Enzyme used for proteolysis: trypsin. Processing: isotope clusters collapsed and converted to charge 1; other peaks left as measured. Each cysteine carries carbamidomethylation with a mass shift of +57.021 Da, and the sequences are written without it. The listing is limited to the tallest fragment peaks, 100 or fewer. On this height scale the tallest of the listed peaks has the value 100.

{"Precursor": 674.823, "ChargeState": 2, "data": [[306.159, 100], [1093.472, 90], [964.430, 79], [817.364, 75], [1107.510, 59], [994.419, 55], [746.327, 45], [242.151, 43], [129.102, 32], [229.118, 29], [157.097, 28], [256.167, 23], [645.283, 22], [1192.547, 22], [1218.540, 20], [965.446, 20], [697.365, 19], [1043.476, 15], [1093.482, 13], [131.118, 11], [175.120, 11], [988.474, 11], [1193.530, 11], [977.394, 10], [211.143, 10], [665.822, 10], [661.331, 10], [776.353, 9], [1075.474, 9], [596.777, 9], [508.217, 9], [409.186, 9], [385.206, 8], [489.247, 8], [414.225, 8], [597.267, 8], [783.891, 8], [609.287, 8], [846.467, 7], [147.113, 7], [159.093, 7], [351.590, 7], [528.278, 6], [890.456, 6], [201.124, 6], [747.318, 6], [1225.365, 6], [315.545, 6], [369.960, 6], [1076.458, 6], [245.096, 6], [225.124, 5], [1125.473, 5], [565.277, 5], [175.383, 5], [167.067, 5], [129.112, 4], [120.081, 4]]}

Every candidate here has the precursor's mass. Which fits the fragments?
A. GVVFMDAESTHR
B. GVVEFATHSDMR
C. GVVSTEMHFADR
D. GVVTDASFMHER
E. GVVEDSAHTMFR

Pick B, GVVEFATHSDMR.

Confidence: very strong
Labelled peaks:
| m/z | ion |
|---|---|
| 120.08 | Imm-F |
| 129.10 | a2 |
| 157.10 | b2 |
| 175.12 | y1 |
| 201.12 | int(VE-CO) |
| 229.12 | int(VE) |
| 256.17 | b3 |
| 306.16 | y2 |
| 385.21 | b4 |
| 409.19 | y7++ |
| 508.22 | y4 |
| 596.78 | y10++ |
| 645.28 | y5 |
| 665.82 | p-H2O++ |
| 746.33 | y6 |
| 817.36 | y7 |
| 964.43 | y8 |
| 1043.48 | b10 |
| 1075.47 | y9-H2O |
| 1076.46 | y9-NH3 |
| 1093.47 | y9 |
| 1192.55 | y10 |